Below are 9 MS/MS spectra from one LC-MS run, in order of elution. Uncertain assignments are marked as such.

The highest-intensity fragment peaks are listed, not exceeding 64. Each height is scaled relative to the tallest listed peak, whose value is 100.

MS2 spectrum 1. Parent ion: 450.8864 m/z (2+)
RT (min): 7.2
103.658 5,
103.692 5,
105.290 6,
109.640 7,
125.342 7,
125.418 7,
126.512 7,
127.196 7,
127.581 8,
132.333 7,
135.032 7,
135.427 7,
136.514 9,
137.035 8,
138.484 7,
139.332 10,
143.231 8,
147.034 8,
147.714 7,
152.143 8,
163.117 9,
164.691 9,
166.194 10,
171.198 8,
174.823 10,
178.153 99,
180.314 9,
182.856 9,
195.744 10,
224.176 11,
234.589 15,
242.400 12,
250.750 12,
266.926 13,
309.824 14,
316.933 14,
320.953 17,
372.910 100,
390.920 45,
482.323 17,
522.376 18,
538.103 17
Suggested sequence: unidentified

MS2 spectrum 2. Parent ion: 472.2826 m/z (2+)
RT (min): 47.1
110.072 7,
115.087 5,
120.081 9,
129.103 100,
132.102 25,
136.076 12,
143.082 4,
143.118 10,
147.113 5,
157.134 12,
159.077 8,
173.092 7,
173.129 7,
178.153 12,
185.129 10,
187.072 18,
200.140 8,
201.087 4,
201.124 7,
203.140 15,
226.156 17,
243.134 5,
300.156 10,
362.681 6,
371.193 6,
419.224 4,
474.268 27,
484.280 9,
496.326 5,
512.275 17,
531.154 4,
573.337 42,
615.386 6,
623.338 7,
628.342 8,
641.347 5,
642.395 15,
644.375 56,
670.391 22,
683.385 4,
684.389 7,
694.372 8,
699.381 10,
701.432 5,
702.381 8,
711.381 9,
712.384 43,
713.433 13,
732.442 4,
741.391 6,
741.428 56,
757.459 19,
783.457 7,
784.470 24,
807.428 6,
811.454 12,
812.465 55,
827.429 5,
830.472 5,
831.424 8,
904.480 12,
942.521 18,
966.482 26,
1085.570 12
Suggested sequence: IERTGIAAI [good]
Formula: C41H74N12O13
Peak identities:
741.428: b7
812.465: b8
132.102: y1
784.470: a8
670.391: b6
642.395: a6
203.140: y2
713.433: a7
185.129: y2-H2O
701.432: y7
830.472: y8
243.134: b2
Probable second peptide in the scan: RAFHPDLEFVGK (3+), giving y1 147.113, b4 512.275, y7 807.428, y8 904.480, b8 966.482

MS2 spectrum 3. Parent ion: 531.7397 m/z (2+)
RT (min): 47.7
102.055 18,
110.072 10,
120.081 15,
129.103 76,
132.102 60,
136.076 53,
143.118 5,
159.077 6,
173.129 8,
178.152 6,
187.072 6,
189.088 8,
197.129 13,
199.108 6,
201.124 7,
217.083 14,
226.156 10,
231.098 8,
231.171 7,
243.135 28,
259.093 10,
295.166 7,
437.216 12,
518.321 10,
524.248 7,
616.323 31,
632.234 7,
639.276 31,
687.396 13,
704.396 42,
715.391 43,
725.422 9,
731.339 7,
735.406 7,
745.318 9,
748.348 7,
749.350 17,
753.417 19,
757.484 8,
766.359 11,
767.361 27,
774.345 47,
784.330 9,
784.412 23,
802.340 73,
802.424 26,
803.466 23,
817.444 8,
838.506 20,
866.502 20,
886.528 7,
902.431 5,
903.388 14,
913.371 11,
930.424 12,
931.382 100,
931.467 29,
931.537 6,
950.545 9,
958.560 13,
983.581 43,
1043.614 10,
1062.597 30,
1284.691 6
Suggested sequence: GEIHSDYEI [good]
Formula: C46H67N11O18
Peak identities:
931.382: b8
802.340: b7
132.102: y1
136.076: immonium Y
774.345: a7
639.276: b6
243.135: y2-H2O
102.055: immonium E
903.388: a8
437.216: b4
913.371: b8-H2O
110.072: immonium H
745.318: y6-H2O
784.330: b7-H2O
524.248: b5
187.072: b2
159.077: a2

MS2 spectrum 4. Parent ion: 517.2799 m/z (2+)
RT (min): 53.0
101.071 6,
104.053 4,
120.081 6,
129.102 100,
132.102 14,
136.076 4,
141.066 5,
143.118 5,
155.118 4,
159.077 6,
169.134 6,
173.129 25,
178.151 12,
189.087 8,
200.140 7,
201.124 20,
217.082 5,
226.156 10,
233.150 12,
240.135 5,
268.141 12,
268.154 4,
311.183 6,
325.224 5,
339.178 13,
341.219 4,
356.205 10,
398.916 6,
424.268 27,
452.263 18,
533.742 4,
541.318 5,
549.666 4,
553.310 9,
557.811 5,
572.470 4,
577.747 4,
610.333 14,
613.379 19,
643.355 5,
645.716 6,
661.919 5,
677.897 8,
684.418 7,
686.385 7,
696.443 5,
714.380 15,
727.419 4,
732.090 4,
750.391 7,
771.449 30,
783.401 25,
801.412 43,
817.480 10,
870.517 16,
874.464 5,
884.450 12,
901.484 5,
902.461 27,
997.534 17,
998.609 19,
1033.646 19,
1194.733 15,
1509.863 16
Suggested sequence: unidentified

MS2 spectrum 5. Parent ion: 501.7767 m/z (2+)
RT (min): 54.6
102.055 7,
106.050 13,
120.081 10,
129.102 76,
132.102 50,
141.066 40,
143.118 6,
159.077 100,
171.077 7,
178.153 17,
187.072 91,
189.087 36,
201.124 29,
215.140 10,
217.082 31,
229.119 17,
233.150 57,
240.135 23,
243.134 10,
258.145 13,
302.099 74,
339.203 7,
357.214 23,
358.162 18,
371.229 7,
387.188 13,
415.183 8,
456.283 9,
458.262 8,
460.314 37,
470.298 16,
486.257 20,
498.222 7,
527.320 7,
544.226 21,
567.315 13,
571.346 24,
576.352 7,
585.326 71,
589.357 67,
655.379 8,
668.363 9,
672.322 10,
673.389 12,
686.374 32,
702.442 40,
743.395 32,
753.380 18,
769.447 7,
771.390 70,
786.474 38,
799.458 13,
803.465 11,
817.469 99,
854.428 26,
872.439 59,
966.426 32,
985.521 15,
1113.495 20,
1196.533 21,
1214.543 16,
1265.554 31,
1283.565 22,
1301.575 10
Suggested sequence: EIKSIGDQI [good]; DLKVELAQS [speculative]
Formula: C43H75N11O16
Peak identities, taking the likeliest candidate:
132.102: y1
743.395: b7
854.428: b8-NH3
571.346: b5
358.162: y3-NH3
243.134: b2
215.140: a2
415.183: y4-NH3
458.262: b4
371.229: b3
102.055: a1
Probable second peptide in the scan: GEDLEKVTL (2+), giving b2 187.072, y2 233.150, b3 302.099, y4 460.314, b5 544.226, y5 589.357, b6 672.322, y6 702.442, b7 771.390, y7 817.469, b8 872.439

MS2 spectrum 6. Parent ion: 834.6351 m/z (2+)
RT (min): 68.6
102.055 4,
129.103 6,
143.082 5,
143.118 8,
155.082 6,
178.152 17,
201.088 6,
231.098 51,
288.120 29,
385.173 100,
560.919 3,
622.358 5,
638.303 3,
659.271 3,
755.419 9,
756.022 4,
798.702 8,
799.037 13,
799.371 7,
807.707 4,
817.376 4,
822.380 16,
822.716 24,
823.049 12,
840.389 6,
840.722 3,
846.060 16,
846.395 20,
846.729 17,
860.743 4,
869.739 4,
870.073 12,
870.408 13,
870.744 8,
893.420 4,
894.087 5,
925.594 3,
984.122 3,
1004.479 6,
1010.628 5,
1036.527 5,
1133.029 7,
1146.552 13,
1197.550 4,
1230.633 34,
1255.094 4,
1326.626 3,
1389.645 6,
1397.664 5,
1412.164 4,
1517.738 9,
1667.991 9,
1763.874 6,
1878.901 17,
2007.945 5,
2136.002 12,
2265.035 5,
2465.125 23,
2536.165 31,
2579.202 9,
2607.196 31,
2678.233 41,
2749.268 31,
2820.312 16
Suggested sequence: no reliable match

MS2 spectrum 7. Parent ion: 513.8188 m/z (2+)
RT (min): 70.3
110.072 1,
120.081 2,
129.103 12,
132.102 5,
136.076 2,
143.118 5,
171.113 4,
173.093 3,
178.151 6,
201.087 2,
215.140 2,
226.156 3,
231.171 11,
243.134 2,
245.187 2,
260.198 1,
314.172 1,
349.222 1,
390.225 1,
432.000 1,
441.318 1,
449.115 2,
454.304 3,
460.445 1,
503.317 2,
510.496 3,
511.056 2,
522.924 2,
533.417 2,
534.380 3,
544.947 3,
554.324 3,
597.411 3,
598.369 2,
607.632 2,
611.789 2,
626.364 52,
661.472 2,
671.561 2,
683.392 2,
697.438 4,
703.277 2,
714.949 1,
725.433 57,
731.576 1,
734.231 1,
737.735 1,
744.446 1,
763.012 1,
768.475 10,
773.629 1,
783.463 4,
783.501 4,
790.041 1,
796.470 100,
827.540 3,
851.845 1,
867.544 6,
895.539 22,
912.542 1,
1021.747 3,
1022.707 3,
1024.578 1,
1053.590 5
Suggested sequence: RELNIVAVL [good]
Formula: C46H83N13O13
Peak identities:
796.470: b7
725.433: b6
626.364: b5
895.539: b8
231.171: y2
768.475: a7
867.544: a8
132.102: y1
143.118: VA-CO internal
697.438: a6
171.113: VA internal
243.134: EL internal
598.369: a5
215.140: EL-CO internal
390.225: b7-NH3^2+

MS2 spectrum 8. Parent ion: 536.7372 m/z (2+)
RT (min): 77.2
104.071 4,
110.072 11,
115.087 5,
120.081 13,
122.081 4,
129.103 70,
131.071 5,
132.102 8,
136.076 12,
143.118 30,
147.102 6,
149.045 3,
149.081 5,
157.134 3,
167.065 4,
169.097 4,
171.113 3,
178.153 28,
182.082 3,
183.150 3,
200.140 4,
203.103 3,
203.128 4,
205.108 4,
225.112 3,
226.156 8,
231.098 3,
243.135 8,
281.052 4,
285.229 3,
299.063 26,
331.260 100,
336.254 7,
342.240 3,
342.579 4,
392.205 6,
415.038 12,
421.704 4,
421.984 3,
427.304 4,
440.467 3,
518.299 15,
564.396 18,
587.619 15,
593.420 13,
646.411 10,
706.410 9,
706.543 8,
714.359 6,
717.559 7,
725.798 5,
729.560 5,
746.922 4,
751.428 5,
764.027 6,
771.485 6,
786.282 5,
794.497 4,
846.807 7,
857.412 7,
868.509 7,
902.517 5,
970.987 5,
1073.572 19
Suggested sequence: no reliable match

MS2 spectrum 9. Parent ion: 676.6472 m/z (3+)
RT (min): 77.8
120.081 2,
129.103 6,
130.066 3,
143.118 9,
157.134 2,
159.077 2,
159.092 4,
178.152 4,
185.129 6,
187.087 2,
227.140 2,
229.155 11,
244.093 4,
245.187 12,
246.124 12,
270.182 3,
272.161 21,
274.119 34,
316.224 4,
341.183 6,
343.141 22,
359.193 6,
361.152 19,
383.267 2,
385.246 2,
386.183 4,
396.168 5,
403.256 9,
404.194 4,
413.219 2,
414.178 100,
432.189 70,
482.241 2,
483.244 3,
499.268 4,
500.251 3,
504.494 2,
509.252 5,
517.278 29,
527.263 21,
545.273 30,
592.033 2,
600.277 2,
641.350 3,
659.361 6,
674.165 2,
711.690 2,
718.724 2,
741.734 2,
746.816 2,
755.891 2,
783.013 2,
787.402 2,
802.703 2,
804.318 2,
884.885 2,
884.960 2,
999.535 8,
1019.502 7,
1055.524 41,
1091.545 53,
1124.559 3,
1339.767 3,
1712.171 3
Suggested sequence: unidentified

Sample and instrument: This sample is of Homo sapiens origin. Immunopeptidomics of the human ECN90 beta-cell line, resting or exposed to interferon-alpha, to see how the cytokine changes the HLA class I peptide repertoire. Only interferon-alpha-treated runs are present in this subset, with biological replicates split into odd and even HPLC fractions. HLA-I immunoprecipitation with W6/32 antibody, peptides eluted in 10% acetic acid, fractionated by RP-HPLC (odd/even pools), analysed on Ultimate 3000 RSLCnano with Fusion Lumos, C18 column, DDA, label-free. The sample: strain: ECN90 beta-cell line; material: pancreatic beta cells; treatment: interferon-alpha; fraction: odd HPLC fractions pool. The analysis was done without digesting the sample with a protease.